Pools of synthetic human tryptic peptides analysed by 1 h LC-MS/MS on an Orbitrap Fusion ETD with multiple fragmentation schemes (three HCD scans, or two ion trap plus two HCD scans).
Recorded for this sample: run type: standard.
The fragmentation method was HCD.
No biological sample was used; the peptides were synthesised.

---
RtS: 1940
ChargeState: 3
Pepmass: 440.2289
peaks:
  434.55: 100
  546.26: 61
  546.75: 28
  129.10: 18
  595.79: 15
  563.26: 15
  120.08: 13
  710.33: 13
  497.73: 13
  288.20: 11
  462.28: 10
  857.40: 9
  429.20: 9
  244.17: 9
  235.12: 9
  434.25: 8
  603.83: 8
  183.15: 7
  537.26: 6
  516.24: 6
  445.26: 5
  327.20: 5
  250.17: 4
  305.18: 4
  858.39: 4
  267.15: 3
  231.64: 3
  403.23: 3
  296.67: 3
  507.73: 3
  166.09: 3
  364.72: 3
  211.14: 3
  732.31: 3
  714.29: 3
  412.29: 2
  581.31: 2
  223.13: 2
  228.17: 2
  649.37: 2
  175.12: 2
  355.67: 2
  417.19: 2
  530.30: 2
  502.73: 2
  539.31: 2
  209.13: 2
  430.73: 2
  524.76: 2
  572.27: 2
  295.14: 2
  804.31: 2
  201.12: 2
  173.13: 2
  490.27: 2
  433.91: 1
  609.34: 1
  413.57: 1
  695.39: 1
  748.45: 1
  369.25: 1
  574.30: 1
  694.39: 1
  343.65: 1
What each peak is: y1 +R = 175.12 | y2 +I = 288.20 | y3 +D = 403.23 | y4 +C(cam) = 563.26 | y5 +F = 710.33 | y5^2+ = 355.67 | y6 +F = 857.40 | y6^2+ = 429.20 | y7^2+ +H = 497.73 | y8^2+ +P = 546.26 | y9^2+ +V = 595.79 | b2 +KV = 228.17 | b4 +PH = 462.28 | b4^2+ = 231.64 | b5 +F = 609.34 | b5^2+ = 305.18 | b8^2+ +FC(cam)D = 516.24 | b2-NH3 = 211.14 | b4-NH3 = 445.26 | b4-NH3^2+ = 223.13 | b5-NH3^2+ = 296.67 | b8-NH3^2+ = 507.73 | p-NH3^3+ = 434.55 | PH internal = 235.12 | FF-CO internal = 267.15 | FF internal = 295.14 | PHFFC(cam)D internal = 804.31 | immonium F = 120.08
Proposed peptide: KVPHFFC(cam)DIR, 99%
PTMs: carbamidomethylation on C7; Theoretical neutral mass: 1317.6652 Da; Intensity explained: 69%